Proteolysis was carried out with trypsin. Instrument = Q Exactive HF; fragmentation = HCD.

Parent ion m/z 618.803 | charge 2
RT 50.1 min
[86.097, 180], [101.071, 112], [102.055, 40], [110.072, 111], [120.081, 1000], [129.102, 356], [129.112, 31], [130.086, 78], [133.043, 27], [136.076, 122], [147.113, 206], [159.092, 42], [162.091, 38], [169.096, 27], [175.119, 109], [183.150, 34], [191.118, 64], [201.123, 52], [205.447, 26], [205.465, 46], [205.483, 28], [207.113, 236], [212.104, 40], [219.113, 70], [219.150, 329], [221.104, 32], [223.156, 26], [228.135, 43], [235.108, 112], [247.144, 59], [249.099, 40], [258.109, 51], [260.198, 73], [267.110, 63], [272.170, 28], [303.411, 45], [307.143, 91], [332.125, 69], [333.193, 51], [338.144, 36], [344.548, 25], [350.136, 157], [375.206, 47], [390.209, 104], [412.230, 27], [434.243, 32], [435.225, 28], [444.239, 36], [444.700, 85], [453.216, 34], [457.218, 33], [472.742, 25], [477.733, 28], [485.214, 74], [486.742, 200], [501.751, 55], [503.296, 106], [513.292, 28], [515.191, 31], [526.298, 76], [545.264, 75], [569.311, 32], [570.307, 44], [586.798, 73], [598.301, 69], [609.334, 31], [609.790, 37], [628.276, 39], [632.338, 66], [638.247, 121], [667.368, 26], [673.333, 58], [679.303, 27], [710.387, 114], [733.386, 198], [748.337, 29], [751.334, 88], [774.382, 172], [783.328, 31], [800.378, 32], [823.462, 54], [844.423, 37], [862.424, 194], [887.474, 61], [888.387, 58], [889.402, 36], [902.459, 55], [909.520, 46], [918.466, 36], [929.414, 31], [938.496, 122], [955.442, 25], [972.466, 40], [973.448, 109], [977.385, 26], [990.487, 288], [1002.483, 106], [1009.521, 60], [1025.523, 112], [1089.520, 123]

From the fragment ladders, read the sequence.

At charge 2+, a precursor m/z of 618.803 gives a neutral mass of 1235.591 Da.

Reading from the C-terminal end, the y series starts at water plus a proton (19.018):
y1 147.113: +128.095 = K
y2 260.198: +113.085 = L/I
y4 526.298: +266.100 = possibly E + H
y5 673.333: +147.035 = M(+15.99)
y6 774.382: +101.049 = T
y7 887.474: +113.092 = L/I
y8 1002.483: +115.009 = D
y9 1089.520: +87.037 = S
Remaining mass between the last y ion and MH+: 147.08 = F

b series, read from the N-terminus, beginning at a proton (1.007):
b2 235.108: +234.101 = possibly A + Y, or F + S, or H + P
b3 350.136: +115.028 = D
b 977.385: +627.249 = residues not identified by this step
From the last b ion up to MH+ less water: 241.20 = residues not identified by this step

Partial sequence: FSDLTM[Oxidation][gap 266.100]LK. Any L could be I.

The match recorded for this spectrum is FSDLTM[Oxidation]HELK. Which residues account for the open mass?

Gap 266.100 -> HE (266.102)
Whole peptide: calculated 1235.586 Da, measured 1235.591.

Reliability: 0.99
Identified fragments:
86.097: L/I immonium
102.055: E immonium
110.072: H immonium
120.081: F immonium
129.102: y1-H2O+
130.086: y1-NH3+
147.113: y1+
207.113: a2+
235.108: b2+
260.198: y2+
332.125: b3-H2O+
350.136: b3+
435.225: y7-H2O++
444.239: y7++
501.751: y8++
515.191: internal TM[Oxidation]HE
526.298: y4+
545.264: y9++
586.798: p-CH4SO++
609.334: y5-CH4SO+
609.790: p-H2O++
673.333: y5+
710.387: y6-CH4SO+
774.382: y6+
823.462: y7-CH4SO+
887.474: y7+
938.496: y8-CH4SO+
977.385: b8+
1002.483: y8+
1025.523: y9-CH4SO+
1089.520: y9+